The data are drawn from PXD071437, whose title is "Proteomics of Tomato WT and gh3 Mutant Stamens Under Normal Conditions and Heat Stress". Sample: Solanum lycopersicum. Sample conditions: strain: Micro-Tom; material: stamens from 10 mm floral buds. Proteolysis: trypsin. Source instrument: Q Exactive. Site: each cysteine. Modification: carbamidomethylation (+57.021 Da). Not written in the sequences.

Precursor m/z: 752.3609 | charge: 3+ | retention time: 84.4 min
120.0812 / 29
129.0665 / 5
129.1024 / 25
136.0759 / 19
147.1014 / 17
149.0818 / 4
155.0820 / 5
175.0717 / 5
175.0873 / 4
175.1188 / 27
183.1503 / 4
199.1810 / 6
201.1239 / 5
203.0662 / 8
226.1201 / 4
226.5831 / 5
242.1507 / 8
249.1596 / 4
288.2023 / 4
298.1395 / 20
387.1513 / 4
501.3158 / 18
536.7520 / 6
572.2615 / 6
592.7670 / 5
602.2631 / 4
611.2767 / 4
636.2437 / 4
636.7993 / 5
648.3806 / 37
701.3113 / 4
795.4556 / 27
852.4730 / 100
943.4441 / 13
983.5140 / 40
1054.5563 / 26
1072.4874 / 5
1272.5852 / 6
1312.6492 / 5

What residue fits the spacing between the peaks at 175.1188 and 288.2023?
The residue matching the gap of 113.0835 is leucine or isoleucine (L/I), residue mass 113.0841.

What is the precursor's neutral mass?
Result 2254.061 Da; calc: (m/z − 1.00728) × 3.

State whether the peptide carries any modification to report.
None.

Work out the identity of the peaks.
y1 = 175.1188, y2 = 288.2023, y4 = 501.3158, y5 = 648.3806, y6 = 795.4556, y7 = 852.4730, y8 = 983.5140, y9 = 1054.5563, y11 = 1312.6492, b2 = 203.0662, b5 = 572.2615, b8 = 943.4441, b9 = 1072.4874, b9^2 = 536.7520, b11 = 1272.5852, b11^2 = 636.7993, b3-H2O = 298.1395, b10-NH3^2 = 592.7670, a2 = 175.0717, internal SL = 201.1239, internal LQ = 242.1507, internal QEE = 387.1513, F immonium = 120.0812

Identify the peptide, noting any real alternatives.
  DSLQQDKQEEAMGFFNVIR (0.99)

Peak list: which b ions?
b2, b5, b8, b9 and b11.